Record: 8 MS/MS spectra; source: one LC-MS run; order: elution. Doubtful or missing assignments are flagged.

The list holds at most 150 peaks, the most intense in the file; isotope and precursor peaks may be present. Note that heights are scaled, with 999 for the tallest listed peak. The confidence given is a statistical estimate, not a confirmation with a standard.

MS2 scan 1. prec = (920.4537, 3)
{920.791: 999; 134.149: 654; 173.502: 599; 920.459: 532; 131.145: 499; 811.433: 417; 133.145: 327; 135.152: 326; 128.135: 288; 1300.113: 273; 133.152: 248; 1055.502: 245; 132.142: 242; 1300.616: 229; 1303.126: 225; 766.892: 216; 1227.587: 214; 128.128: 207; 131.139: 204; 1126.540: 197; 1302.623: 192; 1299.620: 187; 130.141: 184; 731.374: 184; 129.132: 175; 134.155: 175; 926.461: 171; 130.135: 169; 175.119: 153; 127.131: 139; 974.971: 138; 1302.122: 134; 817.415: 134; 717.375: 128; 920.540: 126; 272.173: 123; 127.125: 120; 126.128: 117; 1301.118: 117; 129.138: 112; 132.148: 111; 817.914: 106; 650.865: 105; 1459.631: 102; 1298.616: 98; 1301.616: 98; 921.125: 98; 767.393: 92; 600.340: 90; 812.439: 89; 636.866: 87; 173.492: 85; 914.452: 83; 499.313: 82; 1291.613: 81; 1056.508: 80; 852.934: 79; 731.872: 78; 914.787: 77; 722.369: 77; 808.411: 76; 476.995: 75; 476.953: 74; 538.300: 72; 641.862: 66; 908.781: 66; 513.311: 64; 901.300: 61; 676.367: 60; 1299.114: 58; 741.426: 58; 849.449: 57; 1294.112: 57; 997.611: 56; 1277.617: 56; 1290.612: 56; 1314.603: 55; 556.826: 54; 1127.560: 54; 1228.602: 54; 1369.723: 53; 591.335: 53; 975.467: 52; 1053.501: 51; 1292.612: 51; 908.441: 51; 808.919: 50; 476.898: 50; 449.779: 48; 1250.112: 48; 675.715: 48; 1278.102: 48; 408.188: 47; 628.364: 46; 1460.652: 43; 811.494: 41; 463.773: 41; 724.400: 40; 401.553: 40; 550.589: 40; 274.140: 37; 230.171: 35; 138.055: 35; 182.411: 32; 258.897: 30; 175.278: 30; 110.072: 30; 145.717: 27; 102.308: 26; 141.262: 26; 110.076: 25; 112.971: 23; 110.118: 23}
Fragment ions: nothing assigned
Best match: unknown
Neutral mass: 2758.339 Da

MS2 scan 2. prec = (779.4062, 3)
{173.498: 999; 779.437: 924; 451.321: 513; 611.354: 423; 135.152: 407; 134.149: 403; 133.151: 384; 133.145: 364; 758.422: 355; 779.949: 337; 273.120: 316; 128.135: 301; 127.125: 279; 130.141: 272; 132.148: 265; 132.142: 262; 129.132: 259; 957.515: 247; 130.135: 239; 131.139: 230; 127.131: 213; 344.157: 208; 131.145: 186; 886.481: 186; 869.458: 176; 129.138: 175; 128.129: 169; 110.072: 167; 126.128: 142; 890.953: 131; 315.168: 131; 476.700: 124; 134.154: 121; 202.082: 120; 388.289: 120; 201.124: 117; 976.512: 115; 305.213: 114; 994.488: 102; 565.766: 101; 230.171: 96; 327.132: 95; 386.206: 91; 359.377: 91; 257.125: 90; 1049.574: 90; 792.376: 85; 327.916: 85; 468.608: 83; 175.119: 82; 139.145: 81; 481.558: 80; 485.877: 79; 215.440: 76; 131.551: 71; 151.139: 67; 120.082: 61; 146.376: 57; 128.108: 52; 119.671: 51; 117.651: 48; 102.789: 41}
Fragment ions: 451.321 -> y1 +K(+304.21), 611.354 -> y2 +C(+57.02), 758.422 -> y3 +F, 886.481 -> y4 +Q, 957.515 -> y5 +A, 890.953 -> y13++, 201.124 -> b2 +IS, 315.168 -> b3 +N, 386.206 -> b4 +A, 869.458 -> y4-NH3, 202.082 -> SN internal, 257.125 -> NAA internal, 273.120 -> SNA internal, 344.157 -> SNAA internal, 110.072 -> immonium H, 120.082 -> immonium F, 305.213 -> cleaved tag, 126.128 -> tag reporter, 127.125 -> tag reporter, 127.131 -> tag reporter, 128.129 -> tag reporter, 128.135 -> tag reporter, 129.132 -> tag reporter, 129.138 -> tag reporter, 130.135 -> tag reporter, 130.141 -> tag reporter, 131.139 -> tag reporter, 131.145 -> tag reporter, 132.142 -> tag reporter, 132.148 -> tag reporter, 133.145 -> tag reporter, 133.151 -> tag reporter, 134.149 -> tag reporter, 134.154 -> tag reporter, 135.152 -> tag reporter
Best match: ISNAAVSVNDHSALAQFC(+57.02)K(+304.21)
Confidence: confident, 99%
Modifications: carbamidomethylation on C18 and a TMTpro tag on K19 | Chemical formula: C94[13C]7H163N27[15N]2O32S | Monoisotopic mass: 2335.1915 Da | Precursor mass error: +2.2 ppm | Taxon: Mus musculus | Neutral mass: 2335.197 Da

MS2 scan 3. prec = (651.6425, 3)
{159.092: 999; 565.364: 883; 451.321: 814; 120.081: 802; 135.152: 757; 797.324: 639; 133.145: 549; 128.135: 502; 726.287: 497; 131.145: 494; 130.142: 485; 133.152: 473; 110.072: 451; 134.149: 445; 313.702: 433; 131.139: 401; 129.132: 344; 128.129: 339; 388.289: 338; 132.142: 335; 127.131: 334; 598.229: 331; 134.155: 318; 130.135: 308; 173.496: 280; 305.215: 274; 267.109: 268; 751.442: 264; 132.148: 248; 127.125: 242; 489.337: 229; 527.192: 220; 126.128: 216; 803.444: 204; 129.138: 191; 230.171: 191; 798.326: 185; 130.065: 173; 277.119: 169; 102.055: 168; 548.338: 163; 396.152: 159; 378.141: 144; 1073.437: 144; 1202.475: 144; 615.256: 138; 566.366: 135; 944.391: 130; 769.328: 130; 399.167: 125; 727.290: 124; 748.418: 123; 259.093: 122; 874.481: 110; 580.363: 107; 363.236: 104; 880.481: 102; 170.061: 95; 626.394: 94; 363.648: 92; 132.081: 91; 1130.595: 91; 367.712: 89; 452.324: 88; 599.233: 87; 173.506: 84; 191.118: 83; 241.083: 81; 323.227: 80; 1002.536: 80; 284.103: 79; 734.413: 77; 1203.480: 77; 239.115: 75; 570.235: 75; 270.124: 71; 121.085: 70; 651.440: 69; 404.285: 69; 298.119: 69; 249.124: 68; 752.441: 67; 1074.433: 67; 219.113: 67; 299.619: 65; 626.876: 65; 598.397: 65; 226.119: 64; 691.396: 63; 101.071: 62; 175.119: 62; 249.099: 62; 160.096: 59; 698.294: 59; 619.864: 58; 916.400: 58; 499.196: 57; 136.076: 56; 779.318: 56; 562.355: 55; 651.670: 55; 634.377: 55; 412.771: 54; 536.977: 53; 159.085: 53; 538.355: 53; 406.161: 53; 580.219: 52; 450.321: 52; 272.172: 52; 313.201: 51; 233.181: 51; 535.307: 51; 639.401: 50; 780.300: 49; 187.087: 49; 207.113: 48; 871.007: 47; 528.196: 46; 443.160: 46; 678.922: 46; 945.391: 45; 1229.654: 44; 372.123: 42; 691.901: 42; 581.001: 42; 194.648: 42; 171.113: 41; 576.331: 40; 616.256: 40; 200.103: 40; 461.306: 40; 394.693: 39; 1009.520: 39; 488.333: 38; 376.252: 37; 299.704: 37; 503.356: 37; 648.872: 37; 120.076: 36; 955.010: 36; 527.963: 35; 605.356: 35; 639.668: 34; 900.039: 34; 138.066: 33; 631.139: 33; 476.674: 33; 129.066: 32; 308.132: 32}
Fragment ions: 451.321 -> y1 +K(+304.21), 565.364 -> y2 +N, 751.442 -> y3 +W, 880.481 -> y4 +E, 1009.520 -> y5 +E, 267.109 -> b2 +HE, 396.152 -> b3 +E, 527.192 -> b4 +M, 598.229 -> b5 +A, 299.619 -> b5++, 726.287 -> b6 +Q, 363.648 -> b6++, 797.324 -> b7 +A, 399.167 -> b7++, 944.391 -> b8 +F, 1073.437 -> b9 +E, 1202.475 -> b10 +E, 548.338 -> y2-NH3, 734.413 -> y3-NH3, 367.712 -> y3-NH3++, 249.099 -> b2-H2O, 378.141 -> b3-H2O, 580.219 -> b5-H2O, 779.318 -> b7-H2O, 780.300 -> b7-NH3, 239.115 -> a2, 499.196 -> a4, 570.235 -> a5, 698.294 -> a6, 769.328 -> a7, 916.400 -> a8, 191.118 -> AF-CO internal, 200.103 -> AQ internal, 219.113 -> AF internal, 241.083 -> EE-H2O internal, 249.124 -> FE-CO internal, 259.093 -> EE internal, 277.119 -> FE internal, 406.161 -> FEE internal, 101.071 -> immonium Q, 102.055 -> immonium E, 110.072 -> immonium H, 120.081 -> immonium F, 159.092 -> immonium W, 305.215 -> cleaved tag, 126.128 -> tag reporter, 127.125 -> tag reporter, 127.131 -> tag reporter, 128.129 -> tag reporter, 128.135 -> tag reporter, 129.132 -> tag reporter, 129.138 -> tag reporter, 130.135 -> tag reporter, 130.142 -> tag reporter, 131.139 -> tag reporter, 131.145 -> tag reporter, 132.142 -> tag reporter, 132.148 -> tag reporter, 133.145 -> tag reporter, 133.152 -> tag reporter, 134.149 -> tag reporter, 134.155 -> tag reporter, 135.152 -> tag reporter, 121.085 -> immonium F isotope, 160.096 -> immonium W isotope, 452.324 -> y1 isotope, 528.196 -> b4 isotope, 566.366 -> y2 isotope, 599.233 -> b5 isotope, 727.290 -> b6 isotope, 752.441 -> y3 isotope, 798.326 -> b7 isotope, 945.391 -> b8 isotope, 1074.433 -> b9 isotope, 1203.480 -> b10 isotope
Best match: HEEMAQAFEEWNK(+304.21)
Confidence: confident, 99%
Modifications: a TMTpro tag on K13 | Chemical formula: C80[13C]7H126N20[15N]2O27S | Monoisotopic mass: 1951.9059 Da | Precursor mass error: -0.1 ppm | Taxon: Mus musculus | Neutral mass: 1951.906 Da

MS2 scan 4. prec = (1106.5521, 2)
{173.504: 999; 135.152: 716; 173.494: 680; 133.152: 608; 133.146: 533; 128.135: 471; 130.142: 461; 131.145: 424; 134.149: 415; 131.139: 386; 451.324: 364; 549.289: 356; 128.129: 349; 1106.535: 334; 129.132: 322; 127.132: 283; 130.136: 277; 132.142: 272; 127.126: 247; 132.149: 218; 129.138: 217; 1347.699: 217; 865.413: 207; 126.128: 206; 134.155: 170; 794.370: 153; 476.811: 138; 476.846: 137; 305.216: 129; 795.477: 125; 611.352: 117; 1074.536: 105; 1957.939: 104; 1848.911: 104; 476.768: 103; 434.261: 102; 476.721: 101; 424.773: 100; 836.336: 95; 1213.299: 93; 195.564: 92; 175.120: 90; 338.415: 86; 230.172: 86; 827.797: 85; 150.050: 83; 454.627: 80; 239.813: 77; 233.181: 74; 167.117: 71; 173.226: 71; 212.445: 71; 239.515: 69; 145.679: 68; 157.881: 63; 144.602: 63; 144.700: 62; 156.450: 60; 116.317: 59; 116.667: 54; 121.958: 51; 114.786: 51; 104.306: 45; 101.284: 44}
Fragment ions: 451.324 -> y1 +K(+304.21), 611.352 -> y2 +C(+57.02), 795.477 -> y4 +AL, 1347.699 -> y8, 434.261 -> b1 +(+304.21)-E, 549.289 -> b2 +N(+0.98), 794.370 -> b4 +NM, 865.413 -> b5 +A, 305.216 -> cleaved tag, 126.128 -> tag reporter, 127.126 -> tag reporter, 127.132 -> tag reporter, 128.129 -> tag reporter, 128.135 -> tag reporter, 129.132 -> tag reporter, 129.138 -> tag reporter, 130.136 -> tag reporter, 130.142 -> tag reporter, 131.139 -> tag reporter, 131.145 -> tag reporter, 132.142 -> tag reporter, 132.149 -> tag reporter, 133.146 -> tag reporter, 133.152 -> tag reporter, 134.149 -> tag reporter, 134.155 -> tag reporter, 135.152 -> tag reporter
Best match: (+304.21)-EN(+0.98)NMAPYYEALC(+57.02)K(+304.21)
Confidence: confident, 98%
Modifications: a TMTpro tag on the N-terminus, deamidation on N2, carbamidomethylation on C12 and a TMTpro tag on K13 | Chemical formula: C85[13C]14H152N18[15N]4O30S2 | Monoisotopic mass: 2211.0837 Da | Precursor mass error: +2.7 ppm | Taxon: Mus musculus | Neutral mass: 2211.090 Da

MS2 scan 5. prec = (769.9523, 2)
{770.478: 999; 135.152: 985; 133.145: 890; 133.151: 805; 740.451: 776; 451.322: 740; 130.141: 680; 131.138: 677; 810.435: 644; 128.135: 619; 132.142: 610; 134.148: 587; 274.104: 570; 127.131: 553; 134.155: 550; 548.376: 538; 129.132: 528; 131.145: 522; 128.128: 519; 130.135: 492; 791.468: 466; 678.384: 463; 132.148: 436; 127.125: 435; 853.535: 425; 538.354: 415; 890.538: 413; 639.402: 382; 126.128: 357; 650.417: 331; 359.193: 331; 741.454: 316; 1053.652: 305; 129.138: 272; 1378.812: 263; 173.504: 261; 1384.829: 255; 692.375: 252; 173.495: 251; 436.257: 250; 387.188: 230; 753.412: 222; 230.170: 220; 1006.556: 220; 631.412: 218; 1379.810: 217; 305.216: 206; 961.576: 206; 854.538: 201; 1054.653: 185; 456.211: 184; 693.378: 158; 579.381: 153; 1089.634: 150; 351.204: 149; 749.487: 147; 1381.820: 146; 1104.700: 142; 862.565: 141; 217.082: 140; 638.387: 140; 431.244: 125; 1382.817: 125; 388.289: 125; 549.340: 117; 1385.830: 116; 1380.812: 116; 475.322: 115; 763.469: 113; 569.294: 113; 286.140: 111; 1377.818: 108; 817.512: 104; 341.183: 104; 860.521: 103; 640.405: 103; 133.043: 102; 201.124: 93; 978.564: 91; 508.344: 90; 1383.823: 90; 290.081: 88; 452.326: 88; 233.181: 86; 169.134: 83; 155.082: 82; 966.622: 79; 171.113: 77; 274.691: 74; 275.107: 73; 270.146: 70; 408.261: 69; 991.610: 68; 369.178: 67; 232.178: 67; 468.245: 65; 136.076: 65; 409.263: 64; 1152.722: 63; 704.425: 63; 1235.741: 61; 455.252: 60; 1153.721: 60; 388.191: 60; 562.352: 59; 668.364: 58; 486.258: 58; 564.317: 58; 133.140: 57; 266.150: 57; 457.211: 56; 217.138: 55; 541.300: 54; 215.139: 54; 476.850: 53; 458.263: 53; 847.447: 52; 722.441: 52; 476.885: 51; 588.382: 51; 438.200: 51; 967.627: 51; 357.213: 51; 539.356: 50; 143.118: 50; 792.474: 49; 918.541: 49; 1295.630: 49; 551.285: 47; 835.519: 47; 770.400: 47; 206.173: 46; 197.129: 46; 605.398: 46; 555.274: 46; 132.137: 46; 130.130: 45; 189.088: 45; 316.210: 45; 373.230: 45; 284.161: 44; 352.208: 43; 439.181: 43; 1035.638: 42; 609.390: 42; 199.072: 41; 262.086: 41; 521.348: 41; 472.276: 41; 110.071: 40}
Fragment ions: 451.322 -> y1 +K(+304.21), 538.354 -> y2 +S, 639.402 -> y3 +T, 740.451 -> y4 +T, 853.535 -> y5 +L, 966.622 -> y6 +L, 1053.652 -> y7 +S, 1152.722 -> y8 +V, 217.082 -> b2 +TD, 274.104 -> b3 +G, 387.188 -> b4 +L, 486.258 -> b5 +V, 722.441 -> y4-H2O, 835.519 -> y5-H2O, 1035.638 -> y7-H2O, 199.072 -> b2-H2O, 369.178 -> b4-H2O, 468.245 -> b5-H2O, 555.274 -> b6-H2O, 668.364 -> b7-H2O, 189.088 -> a2, 359.193 -> a4, 458.263 -> a5, 286.140 -> DGL internal, 357.213 -> GLVS internal, 305.216 -> cleaved tag, 126.128 -> tag reporter, 127.125 -> tag reporter, 127.131 -> tag reporter, 128.128 -> tag reporter, 128.135 -> tag reporter, 129.132 -> tag reporter, 129.138 -> tag reporter, 130.130 -> tag reporter, 130.135 -> tag reporter, 130.141 -> tag reporter, 131.138 -> tag reporter, 131.145 -> tag reporter, 132.137 -> tag reporter, 132.142 -> tag reporter, 132.148 -> tag reporter, 133.140 -> tag reporter, 133.145 -> tag reporter, 133.151 -> tag reporter, 134.148 -> tag reporter, 134.155 -> tag reporter, 135.152 -> tag reporter, 275.107 -> b3 isotope, 388.191 -> b4 isotope, 452.326 -> y1 isotope, 539.356 -> y2 isotope, 640.405 -> y3 isotope, 741.454 -> y4 isotope, 854.538 -> y5 isotope, 967.627 -> y6 isotope, 1054.653 -> y7 isotope, 1153.721 -> y8 isotope
Best match: TDGLVSLLTTSK(+304.21)
Confidence: confident, 99%
Modifications: a TMTpro tag on K12 | Chemical formula: C61[13C]7H120N14[15N]2O23 | Monoisotopic mass: 1537.8888 Da | Precursor mass error: +0.8 ppm | Taxon: Mus musculus | Neutral mass: 1537.890 Da

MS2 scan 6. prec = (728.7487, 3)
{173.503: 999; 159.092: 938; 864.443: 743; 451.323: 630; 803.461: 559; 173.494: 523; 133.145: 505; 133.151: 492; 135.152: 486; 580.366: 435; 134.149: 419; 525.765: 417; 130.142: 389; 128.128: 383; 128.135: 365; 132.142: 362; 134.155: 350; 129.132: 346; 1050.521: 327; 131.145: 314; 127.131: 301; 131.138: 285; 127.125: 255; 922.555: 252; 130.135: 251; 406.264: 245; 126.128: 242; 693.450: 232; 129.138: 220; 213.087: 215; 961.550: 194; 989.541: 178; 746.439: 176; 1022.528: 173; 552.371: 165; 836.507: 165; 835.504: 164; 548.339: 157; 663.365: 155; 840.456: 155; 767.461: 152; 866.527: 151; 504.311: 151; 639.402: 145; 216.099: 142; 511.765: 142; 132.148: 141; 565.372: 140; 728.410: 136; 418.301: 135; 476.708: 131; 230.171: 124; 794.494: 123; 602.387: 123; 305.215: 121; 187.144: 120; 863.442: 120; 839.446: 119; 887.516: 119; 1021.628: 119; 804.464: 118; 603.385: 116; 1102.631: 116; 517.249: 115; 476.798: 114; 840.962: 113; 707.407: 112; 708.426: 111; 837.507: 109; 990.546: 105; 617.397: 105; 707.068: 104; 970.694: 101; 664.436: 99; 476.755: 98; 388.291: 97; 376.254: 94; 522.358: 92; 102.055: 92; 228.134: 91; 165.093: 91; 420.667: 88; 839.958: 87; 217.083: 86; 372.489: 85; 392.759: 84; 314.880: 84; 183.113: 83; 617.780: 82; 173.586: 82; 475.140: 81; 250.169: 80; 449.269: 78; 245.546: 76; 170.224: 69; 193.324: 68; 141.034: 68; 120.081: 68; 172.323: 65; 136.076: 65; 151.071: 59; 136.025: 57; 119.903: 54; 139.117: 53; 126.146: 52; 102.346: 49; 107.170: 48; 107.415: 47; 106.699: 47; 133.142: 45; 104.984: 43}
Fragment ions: 451.323 -> y1 +K(+304.21), 580.366 -> y2 +E, 693.450 -> y3 +L, 794.494 -> y4 +T, 922.555 -> y6 +GA, 1021.628 -> y7 +V, 449.269 -> b2 +(+304.21)-GS, 548.339 -> b3 +V, 663.365 -> b4 +N(+0.98), 864.443 -> b6 +SN, 1050.521 -> b7 +W, 1022.528 -> a7, 228.134 -> VGA internal, 102.055 -> immonium E, 159.092 -> immonium W, 305.215 -> cleaved tag, 126.128 -> tag reporter, 127.125 -> tag reporter, 127.131 -> tag reporter, 128.128 -> tag reporter, 128.135 -> tag reporter, 129.132 -> tag reporter, 129.138 -> tag reporter, 130.135 -> tag reporter, 130.142 -> tag reporter, 131.138 -> tag reporter, 131.145 -> tag reporter, 132.142 -> tag reporter, 132.148 -> tag reporter, 133.142 -> tag reporter, 133.145 -> tag reporter, 133.151 -> tag reporter, 134.149 -> tag reporter, 134.155 -> tag reporter, 135.152 -> tag reporter
Best match: (+304.21)-GSVN(+0.98)SNWIVGATLEK(+304.21)
Confidence: probable, 95%
Modifications: a TMTpro tag on the N-terminus, deamidation on N4 and a TMTpro tag on K15 | Chemical formula: C85[13C]14H160N20[15N]4O30 | Monoisotopic mass: 2183.2083 Da | Precursor mass error: +7.3 ppm | Taxon: Mus musculus | Neutral mass: 2183.224 Da

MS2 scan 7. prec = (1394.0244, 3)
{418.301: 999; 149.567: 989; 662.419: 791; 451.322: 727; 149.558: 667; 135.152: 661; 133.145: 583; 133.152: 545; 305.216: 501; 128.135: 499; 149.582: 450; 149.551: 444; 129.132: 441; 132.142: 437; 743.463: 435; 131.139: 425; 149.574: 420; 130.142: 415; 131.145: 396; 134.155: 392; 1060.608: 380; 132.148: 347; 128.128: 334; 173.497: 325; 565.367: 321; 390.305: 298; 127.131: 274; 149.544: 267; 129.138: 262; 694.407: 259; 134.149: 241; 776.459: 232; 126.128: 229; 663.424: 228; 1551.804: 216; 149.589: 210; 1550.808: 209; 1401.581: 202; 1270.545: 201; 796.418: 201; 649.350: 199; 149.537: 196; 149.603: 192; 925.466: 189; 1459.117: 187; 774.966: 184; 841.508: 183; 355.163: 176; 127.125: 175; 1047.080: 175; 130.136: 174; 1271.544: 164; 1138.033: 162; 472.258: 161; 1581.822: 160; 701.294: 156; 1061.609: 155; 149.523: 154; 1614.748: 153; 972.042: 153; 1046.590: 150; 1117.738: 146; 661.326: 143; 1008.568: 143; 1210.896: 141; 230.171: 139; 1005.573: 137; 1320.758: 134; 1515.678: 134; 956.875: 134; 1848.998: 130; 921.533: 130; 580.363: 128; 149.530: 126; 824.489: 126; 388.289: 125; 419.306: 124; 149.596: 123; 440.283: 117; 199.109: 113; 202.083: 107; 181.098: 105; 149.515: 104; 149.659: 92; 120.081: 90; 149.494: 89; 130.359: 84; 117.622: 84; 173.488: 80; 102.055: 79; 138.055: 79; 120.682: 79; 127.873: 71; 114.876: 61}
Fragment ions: 451.322 -> y1 +K(+304.21), 580.363 -> y2 +E, 694.407 -> y3 +N, 921.533 -> y5 +NL, 1008.568 -> y6 +S, 1550.808 -> y11, 649.350 -> b4, 796.418 -> b5 +F, 925.466 -> b6 +E, 1270.545 -> b9 +DDD, 1401.581 -> b10 +M, 102.055 -> immonium E, 120.081 -> immonium F, 305.216 -> cleaved tag, 126.128 -> tag reporter, 127.125 -> tag reporter, 127.131 -> tag reporter, 128.128 -> tag reporter, 128.135 -> tag reporter, 129.132 -> tag reporter, 129.138 -> tag reporter, 130.136 -> tag reporter, 130.142 -> tag reporter, 131.139 -> tag reporter, 131.145 -> tag reporter, 132.142 -> tag reporter, 132.148 -> tag reporter, 133.145 -> tag reporter, 133.152 -> tag reporter, 134.149 -> tag reporter, 134.155 -> tag reporter, 135.152 -> tag reporter, 1271.544 -> b9 isotope, 1551.804 -> y11 isotope
Best match: (+304.21)-EGSAFEDDDMLVSTSASNLLLEPEQSTSNLNEK(+304.21) isolated at M+1
Confidence: probable, 85%
Competing matches: (+304.21)-EGSAFEDDDMLVSTSASN(+0.98)LLLEPEQSTSNLNEK(+304.21) (unlikely, 5%)
Modifications: a TMTpro tag on the N-terminus and a TMTpro tag on K33 | Chemical formula: C164[13C]14H286N40[15N]4O68S | Monoisotopic mass: 4178.0346 Da | Taxon: Mus musculus | Neutral mass: 4179.051 Da (M+1 peak)

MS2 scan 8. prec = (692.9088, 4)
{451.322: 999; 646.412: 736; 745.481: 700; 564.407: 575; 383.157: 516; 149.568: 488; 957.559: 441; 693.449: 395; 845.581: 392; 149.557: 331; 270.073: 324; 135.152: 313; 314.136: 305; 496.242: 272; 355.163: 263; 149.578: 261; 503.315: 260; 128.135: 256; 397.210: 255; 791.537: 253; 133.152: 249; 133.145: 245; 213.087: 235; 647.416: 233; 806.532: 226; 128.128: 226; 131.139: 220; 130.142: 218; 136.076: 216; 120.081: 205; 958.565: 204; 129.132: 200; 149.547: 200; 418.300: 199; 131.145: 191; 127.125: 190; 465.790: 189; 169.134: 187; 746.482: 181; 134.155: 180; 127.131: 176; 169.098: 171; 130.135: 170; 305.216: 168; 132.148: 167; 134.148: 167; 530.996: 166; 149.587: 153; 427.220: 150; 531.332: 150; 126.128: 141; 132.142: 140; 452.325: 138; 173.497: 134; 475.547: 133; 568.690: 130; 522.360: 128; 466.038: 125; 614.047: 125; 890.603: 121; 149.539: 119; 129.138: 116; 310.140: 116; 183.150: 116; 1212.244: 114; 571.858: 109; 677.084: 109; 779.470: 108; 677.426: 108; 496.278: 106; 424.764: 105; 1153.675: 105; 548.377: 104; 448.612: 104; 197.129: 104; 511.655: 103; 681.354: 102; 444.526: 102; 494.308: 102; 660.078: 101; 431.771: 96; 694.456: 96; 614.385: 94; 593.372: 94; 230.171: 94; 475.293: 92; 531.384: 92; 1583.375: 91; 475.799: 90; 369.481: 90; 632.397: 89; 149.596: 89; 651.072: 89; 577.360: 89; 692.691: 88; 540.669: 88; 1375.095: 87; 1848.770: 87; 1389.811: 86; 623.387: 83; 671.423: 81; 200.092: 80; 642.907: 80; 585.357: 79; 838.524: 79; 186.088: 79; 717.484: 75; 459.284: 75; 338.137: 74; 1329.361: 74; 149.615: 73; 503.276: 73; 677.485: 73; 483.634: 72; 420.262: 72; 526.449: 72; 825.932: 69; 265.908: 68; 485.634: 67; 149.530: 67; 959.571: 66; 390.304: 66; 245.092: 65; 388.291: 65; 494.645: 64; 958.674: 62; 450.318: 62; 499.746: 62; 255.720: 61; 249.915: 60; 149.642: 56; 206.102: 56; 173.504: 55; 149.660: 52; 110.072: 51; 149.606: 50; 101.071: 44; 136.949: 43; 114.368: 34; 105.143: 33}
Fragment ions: 451.322 -> y1 +K(+304.21), 564.407 -> y2 +I, 806.532 -> y4 +LE, 418.300 -> b1 +(+304.21)-L, 531.384 -> b2 +I, 646.412 -> b3 +D, 745.481 -> b4 +V, 957.559 -> b6 +PD, 1153.675 -> b8 +PV, 459.284 -> y5-NH3++, 390.304 -> a1, 717.484 -> a4, 310.140 -> PDP internal, 397.210 -> PALD internal, 496.278 -> PALDV internal, 101.071 -> immonium Q, 305.216 -> cleaved tag, 126.128 -> tag reporter, 127.125 -> tag reporter, 127.131 -> tag reporter, 128.128 -> tag reporter, 128.135 -> tag reporter, 129.132 -> tag reporter, 129.138 -> tag reporter, 130.135 -> tag reporter, 130.142 -> tag reporter, 131.139 -> tag reporter, 131.145 -> tag reporter, 132.142 -> tag reporter, 132.148 -> tag reporter, 133.145 -> tag reporter, 133.152 -> tag reporter, 134.148 -> tag reporter, 134.155 -> tag reporter, 135.152 -> tag reporter, 452.325 -> y1 isotope, 647.416 -> b3 isotope, 746.482 -> b4 isotope, 958.565 -> b6 isotope, 959.571 -> b6 2nd isotope
Best match: (+304.21)-LIDVPDPVPALDVGQQLEIK(+304.21) isolated at M+1
Confidence: probable, 85%
Competing matches: none of these (unlikely, 15%)
Modifications: a TMTpro tag on the N-terminus and a TMTpro tag on K20 | Chemical formula: C114[13C]14H213N25[15N]4O37 | Monoisotopic mass: 2766.6028 Da | Taxon: Mus musculus | Neutral mass: 2767.606 Da (M+1 peak)

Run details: Sample species: Mus musculus. The study tests whether the microbial metabolite imidazole propionate (ImP) drives atherosclerosis through the imidazoline-1 receptor in myeloid cells. Mouse bone marrow-derived macrophages and embryonic fibroblasts were treated in vitro with or without ImP (10 µM), with or without the receptor antagonist AGN192403, for 3 h, then analysed by proteomics and phosphoproteomics. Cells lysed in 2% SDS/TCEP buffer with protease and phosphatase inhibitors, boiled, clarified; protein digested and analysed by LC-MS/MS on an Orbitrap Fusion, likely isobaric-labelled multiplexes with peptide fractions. The digest was prepared with trypsin. Instrument: Orbitrap Fusion; fragmentation: HCD.